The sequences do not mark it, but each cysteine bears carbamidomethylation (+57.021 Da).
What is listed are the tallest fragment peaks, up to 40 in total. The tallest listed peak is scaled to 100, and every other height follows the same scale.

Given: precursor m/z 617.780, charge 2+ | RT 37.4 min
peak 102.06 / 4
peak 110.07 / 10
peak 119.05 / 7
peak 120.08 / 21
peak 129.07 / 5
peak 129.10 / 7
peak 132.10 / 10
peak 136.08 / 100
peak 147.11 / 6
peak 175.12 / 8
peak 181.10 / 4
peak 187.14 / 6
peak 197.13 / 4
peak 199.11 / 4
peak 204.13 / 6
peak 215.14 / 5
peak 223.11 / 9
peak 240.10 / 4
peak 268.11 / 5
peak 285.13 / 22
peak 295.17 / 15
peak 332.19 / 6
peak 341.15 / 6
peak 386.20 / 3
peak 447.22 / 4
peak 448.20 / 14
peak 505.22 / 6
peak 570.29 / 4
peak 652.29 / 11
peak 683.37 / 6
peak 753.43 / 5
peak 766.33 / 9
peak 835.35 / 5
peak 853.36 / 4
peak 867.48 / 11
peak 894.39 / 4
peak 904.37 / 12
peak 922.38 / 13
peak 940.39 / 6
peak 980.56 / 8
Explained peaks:
ion	m/z
imm H	110.07
imm F	120.08
y1	132.10
imm Y	136.08
b2	285.13
y2	295.17
b3	448.20
b4	505.22
b5	652.29
b6	766.33
b7-H2O	835.35
b7	853.36
b8-H2O	922.38
b8	940.39
Top hit: FHYGFNSSYL (secure, 99%)
Molecular formula: C60H75N13O16
Calculated monoisotopic mass: 1233.5455 Da
Bond coverage: 8 of 9
Taxon: Mus musculus
Observed mass: 1233.545 Da
Peptide ends: one end was not made by the enzyme
Residues whose order the peaks leave open: F1-H2

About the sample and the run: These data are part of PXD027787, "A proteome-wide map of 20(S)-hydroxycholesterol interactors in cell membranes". The biological material was derived from Mus musculus. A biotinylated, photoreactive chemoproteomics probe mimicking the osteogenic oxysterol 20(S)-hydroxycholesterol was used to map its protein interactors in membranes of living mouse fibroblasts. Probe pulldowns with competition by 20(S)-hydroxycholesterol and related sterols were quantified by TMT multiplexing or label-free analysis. The sample: strain: NIH3T3; material: cell lysate; extract: biotinylated 20(S)-hydroxycholesterol probe pulldown. Digestion was done with trypsin. Fragmentation | HCD.